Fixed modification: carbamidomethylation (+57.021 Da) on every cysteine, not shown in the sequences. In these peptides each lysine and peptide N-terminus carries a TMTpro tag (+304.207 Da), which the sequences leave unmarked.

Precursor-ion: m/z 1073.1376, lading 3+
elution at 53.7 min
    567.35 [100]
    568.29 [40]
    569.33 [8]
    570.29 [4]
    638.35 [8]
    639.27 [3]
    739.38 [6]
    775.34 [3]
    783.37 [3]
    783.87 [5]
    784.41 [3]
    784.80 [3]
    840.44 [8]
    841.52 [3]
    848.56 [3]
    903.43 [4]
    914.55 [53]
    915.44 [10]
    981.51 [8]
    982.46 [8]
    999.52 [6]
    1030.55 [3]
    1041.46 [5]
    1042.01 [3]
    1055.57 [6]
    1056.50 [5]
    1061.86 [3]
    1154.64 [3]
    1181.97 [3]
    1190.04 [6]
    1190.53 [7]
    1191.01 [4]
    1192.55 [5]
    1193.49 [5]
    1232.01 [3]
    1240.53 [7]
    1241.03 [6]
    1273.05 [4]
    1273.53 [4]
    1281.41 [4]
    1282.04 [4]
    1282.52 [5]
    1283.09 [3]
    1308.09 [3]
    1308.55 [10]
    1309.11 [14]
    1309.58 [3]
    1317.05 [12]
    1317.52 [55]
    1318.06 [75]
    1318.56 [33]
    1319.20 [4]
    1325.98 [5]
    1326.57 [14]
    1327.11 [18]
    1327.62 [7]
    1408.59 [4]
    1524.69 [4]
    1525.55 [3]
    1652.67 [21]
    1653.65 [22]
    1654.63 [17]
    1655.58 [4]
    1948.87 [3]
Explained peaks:
567.35 → y5
638.35 → y6
739.38 → y7
840.44 → y8
1154.64 → y12
783.37 → y16^2
775.34 → b3
903.43 → b4
1192.55 → b6
1408.59 → b8
1652.67 → b10
1948.87 → b13
1325.98 → b21^2
1317.52 → b21-H2O^2
568.29 → y5 iso1
639.27 → y6 iso1
841.52 → y8 iso1
1193.49 → b6 iso1
1653.65 → b10 iso1
Interpretation: M(ox)CYQCESEDEPQADGSGLTTAPPTPR (90%)
Modifications: oxidation on M1
Molecular formula: C125[13C]7H206N34[15N]2O51S3
Precursor error: -1.9 ppm
Matched intensity: 42%
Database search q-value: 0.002
Protein's organism: Homo sapiens
Order taken from the database: M1-Y3, C5-E6, S7-E8, D9-E10, P11-A13, G15-L18, P22-R26

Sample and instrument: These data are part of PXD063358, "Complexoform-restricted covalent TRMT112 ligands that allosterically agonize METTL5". Sampled organism(s): Homo sapiens. Recorded for this sample: strain: Ramos; material: cells; extract: streptavidin enrichment of probe-labelled proteins (protein-directed ABPP); method: TMT multiplex, MS3, Orbitrap; multiplexed conditions: DMSO or competitors FWG-1A, FWG-1B, FWG-2A, FWG-2B (50 µM, 3 h) followed by alkyne probes FWG-3A, FWG-3B, FWG-4A, FWG-4B (10 µM, 1 h); fraction: 03. Proteins were cut into peptides with trypsin. The data were collected using CID fragmentation. The fragment scans are low resolution (about ±0.5 m/z).